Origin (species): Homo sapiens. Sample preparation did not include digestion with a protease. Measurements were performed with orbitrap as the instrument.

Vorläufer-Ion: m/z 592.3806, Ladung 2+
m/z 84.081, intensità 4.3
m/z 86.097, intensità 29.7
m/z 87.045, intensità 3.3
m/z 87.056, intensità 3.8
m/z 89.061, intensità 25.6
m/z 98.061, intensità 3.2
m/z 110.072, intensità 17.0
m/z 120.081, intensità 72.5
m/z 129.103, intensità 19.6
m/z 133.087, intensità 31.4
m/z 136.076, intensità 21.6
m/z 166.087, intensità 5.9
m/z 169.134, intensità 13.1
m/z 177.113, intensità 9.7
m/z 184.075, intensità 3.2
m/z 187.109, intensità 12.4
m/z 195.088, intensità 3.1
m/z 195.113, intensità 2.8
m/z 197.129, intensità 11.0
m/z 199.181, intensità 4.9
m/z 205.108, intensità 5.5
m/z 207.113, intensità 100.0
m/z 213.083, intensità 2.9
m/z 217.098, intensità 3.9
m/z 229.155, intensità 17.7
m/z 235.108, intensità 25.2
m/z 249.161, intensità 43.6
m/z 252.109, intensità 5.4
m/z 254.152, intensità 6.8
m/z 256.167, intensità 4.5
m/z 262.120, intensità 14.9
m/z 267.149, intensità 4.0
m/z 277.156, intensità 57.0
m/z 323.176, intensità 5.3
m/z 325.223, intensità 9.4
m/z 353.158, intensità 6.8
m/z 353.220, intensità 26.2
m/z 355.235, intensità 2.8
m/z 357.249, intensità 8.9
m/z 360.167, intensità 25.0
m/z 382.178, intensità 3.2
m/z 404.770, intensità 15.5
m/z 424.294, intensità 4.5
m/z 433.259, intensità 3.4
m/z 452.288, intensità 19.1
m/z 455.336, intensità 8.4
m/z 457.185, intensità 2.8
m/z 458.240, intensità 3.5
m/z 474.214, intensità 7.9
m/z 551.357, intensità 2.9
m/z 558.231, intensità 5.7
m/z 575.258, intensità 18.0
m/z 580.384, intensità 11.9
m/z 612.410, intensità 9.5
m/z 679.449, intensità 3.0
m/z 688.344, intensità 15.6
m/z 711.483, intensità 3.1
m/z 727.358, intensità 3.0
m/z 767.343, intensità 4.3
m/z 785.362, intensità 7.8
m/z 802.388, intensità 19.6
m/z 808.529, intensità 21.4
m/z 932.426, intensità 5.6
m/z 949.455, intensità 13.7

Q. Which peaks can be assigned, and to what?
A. y_2 229.155 | y_3 357.249 | y_6 612.410 | y_7 711.483 | y_8 808.529 | y_8++ 404.770 | b_2 277.156 | a_2 249.161 | int PVG 254.152 | int VGV 256.167 | int VKP 325.223 | int VPVG 353.220 | int VGVV 355.235 | int VVKP 424.294 | int PVGVV 452.288 | int PVGVVK 580.384 | immonium K-NH3 84.081 | immonium L/I 86.097 | immonium Y 136.076

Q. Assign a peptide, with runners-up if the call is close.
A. IYVPVGVVKPI
Est. probability: 99%

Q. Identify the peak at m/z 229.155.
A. m/z 229.155 is identified as y_2, representing the last 2 residues (PI), charge 1+.

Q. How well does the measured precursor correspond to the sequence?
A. The theoretical value, m/z 592.3761, yields a relative error of +7.6 ppm.

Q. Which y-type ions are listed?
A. y2, y3, y6, y7 and y8.